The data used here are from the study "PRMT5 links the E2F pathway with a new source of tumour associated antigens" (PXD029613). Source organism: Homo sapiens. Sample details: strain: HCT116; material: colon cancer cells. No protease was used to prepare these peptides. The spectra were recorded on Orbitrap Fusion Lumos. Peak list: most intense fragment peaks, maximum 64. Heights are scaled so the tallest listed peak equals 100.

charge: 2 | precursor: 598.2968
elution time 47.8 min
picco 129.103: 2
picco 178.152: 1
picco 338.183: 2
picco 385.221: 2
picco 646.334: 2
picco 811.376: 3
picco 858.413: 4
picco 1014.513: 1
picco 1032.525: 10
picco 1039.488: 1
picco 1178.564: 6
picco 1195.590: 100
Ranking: {"RLDFNPDRY": "highly likely"}
PTMs: none
Molecular formula: C53H78N16O16
Calculated mass: 1194.5782 Da
Mass error: +0.7 ppm
Explained intensity: 85%
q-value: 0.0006
Order taken from the database: L2-D3, F4-N5, P6-D7
Peak identities:
picco 129.103: 2 "none"
picco 178.152: 1 "none"
picco 338.183: 2 "y2"
picco 385.221: 2 "b3"
picco 646.334: 2 "b5"
picco 811.376: 3 "y6"
picco 858.413: 4 "b7"
picco 1014.513: 1 "b8"
picco 1032.525: 10 "none"
picco 1039.488: 1 "y8"
picco 1178.564: 6 "none"
picco 1195.590: 100 "prec"